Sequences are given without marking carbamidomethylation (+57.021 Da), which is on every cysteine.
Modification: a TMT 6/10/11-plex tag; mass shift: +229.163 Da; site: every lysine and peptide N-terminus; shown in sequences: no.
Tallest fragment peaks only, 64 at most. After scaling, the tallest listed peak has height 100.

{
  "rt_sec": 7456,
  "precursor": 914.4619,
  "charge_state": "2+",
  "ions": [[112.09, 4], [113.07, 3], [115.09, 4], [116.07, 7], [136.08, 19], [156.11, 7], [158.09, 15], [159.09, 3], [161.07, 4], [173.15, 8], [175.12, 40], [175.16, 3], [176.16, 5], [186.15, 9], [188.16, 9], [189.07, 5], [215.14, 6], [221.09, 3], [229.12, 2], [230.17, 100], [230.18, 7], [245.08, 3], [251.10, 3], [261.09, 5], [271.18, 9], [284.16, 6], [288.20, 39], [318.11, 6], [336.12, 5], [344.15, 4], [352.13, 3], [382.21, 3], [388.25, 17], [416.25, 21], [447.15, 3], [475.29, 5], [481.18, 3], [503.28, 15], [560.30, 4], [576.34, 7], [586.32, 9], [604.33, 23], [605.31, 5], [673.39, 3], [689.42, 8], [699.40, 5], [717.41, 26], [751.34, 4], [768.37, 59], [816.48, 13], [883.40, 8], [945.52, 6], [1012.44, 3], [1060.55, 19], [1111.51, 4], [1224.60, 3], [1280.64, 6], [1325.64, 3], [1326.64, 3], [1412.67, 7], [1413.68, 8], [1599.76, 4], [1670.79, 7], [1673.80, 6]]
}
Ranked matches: {"WSTLVEDYGMELR": "99%"}
Theoretical neutral mass: 1826.9076 Da; Precursor mass error: +0.9 ppm; Share of listed intensity explained: 85%; Measured neutral mass: 1826.909 Da
Peak assignments: y_1 (175.12); y_2 (288.20); y_5 (605.31); y_6 (768.37); y_7 (883.40); y_8 (1012.44); y_9 (1111.51); y_10 (1224.60); y_11 (1325.64); y_12 (1412.67); b_1 (416.25); b_2 (503.28); b_3 (604.33); b_4 (717.41); b_5 (816.48); b_6 (945.52); b_7 (1060.55); b_9 (1280.64); y_1-17 (158.09); y_2-17 (271.18); y_6-17 (751.34); b_3-18 (586.32); b_4-18 (699.40); a_1 (388.25); a_2 (475.29); a_3 (576.34); a_4 (689.42); internal-GM-28 (161.07); internal-GM (189.07); internal-TL (215.14); internal-YG (221.09); internal-VE (229.12); internal-ED (245.08); internal-ME (261.09); internal-GME (318.11); internal-DYG (336.12); internal-VED (344.15); internal-YGM (352.13); internal-YGME (481.18); R-17 immonium (112.09); Y immonium (136.08); W immonium (159.09); intact tag (230.17); y_11 M+1 (1326.64); y_12 M+1 (1413.68)

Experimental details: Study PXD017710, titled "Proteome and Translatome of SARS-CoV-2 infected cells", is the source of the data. This sample is of Homo sapiens origin. Conditions of this sample: run type: fraction series; material: cells; fraction: 4. The peptides result from digestion with trypsin. Instrument: Q Exactive HF; fragmentation: HCD.